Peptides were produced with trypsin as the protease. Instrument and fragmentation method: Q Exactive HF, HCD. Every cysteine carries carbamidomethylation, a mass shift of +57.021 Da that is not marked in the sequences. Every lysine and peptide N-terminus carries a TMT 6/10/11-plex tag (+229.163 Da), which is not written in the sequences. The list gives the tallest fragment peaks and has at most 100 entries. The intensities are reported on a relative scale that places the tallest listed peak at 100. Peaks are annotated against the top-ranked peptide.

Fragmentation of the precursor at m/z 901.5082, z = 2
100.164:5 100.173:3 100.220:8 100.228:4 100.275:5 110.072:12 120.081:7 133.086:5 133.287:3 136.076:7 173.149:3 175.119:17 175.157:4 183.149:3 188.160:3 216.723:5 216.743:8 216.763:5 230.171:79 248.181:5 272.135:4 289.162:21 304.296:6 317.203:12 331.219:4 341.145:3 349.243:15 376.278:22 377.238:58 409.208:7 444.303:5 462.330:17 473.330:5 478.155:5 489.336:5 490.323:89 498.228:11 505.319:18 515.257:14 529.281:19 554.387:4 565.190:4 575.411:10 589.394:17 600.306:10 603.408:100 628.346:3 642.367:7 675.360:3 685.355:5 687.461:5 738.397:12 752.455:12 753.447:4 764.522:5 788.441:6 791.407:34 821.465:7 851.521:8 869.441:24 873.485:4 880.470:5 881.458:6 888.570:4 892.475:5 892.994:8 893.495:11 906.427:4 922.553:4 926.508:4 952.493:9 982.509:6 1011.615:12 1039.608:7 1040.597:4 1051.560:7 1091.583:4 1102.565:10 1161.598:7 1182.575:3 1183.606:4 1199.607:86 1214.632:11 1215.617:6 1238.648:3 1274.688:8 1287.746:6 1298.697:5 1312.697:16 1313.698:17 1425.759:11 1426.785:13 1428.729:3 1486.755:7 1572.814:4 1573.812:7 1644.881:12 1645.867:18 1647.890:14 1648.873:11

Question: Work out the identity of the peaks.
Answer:
175.12: y1+ +R
289.16: y2+ +N
515.26: y4+ +PE
628.35: y5+ +L
791.41: y6+ +Y
906.43: y7+ +D
1102.57: y9+ +PV
1199.61: y10+ +P
600.31: y10++
1312.70: y11+ +L
1425.76: y12+ +I
377.24: b1+ +F
490.32: b2+ +I
603.41: b3+ +L
1011.62: b7+
1287.75: b9+ +YL
272.14: y2-NH3+
498.23: y4-NH3+
1182.58: y10-NH3+
349.24: a1+
462.33: a2+
575.41: a3+
892.99: precursor-NH3++
341.15: int(PEN)
409.21: int(PPVD)
685.36: int(PPVDYL)
120.08: imm. F
136.08: imm. Y
230.17: whole tag
893.50: precursor-NH3++ M+1
1313.70: y11+ M+1

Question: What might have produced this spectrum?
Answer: FILPPVDYLPENR (99%)
Probably mixed in: SPDIPQDWVTFLR (2+, m/z 901.99): b3+ 529.28, b4+ 642.37, y6+ 821.47, b7+ 982.51, y10+ 1274.69